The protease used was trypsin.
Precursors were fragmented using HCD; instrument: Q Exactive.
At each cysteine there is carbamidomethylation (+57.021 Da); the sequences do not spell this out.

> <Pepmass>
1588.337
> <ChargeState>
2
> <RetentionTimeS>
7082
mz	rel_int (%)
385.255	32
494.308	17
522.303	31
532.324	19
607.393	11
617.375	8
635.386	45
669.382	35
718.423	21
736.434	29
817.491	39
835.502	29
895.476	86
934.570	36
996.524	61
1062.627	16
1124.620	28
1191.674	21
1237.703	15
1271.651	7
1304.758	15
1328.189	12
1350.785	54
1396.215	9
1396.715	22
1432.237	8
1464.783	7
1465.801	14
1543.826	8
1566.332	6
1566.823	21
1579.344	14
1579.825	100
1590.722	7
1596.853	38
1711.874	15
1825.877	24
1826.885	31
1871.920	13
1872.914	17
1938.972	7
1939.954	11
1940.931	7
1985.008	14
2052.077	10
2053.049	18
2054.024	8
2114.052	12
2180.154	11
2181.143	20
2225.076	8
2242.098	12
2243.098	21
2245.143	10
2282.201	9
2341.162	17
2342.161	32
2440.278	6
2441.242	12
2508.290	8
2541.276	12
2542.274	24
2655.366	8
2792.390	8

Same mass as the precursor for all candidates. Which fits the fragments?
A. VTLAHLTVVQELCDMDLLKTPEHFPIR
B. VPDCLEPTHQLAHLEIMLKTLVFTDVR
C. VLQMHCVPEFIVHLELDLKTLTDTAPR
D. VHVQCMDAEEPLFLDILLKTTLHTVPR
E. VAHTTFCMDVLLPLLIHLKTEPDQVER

A
Ion matches (b and y): 31 for A, 1 for B, 0 for C, 0 for D and 2 for E.

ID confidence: 0.99
Peaks accounted for: 385.255 y3 +PIR, 532.324 y4 +F, 669.382 y5 +H, 895.476 y7 +PE, 996.524 y8 +T, 1124.620 y9 +K, 1237.703 y10 +L, 1350.785 y11 +L, 1465.801 y12 +D, 1596.853 y13 +M, 1711.874 y14 +D, 1871.920 y15 +C, 1985.008 y16 +L, 2114.052 y17 +E, 2242.098 y18 +Q, 2341.162 y19 +V, 2541.276 y21 +TV, 522.303 b5, 635.386 b6 +L, 736.434 b7 +T, 835.502 b8 +V, 934.570 b9 +V, 1062.627 b10 +Q, 1191.674 b11 +E, 1304.758 b12 +L, 1464.783 b13 +C, 1579.825 b14 +D, 1825.877 b16 +MD, 1938.972 b17 +L, 2180.154 b19 +LK, 1396.215 b24(2+), 2225.076 y18-17, 617.375 b6-18, 718.423 b7-18, 817.491 b8-18, 494.308 a5, 607.393 a6, 1396.715 b24(2+)+i, 1826.885 b16+i, 1872.914 y15+i, 2181.143 b19+i, 2243.098 y18+i, 2342.161 y19+i, 2542.274 y21+i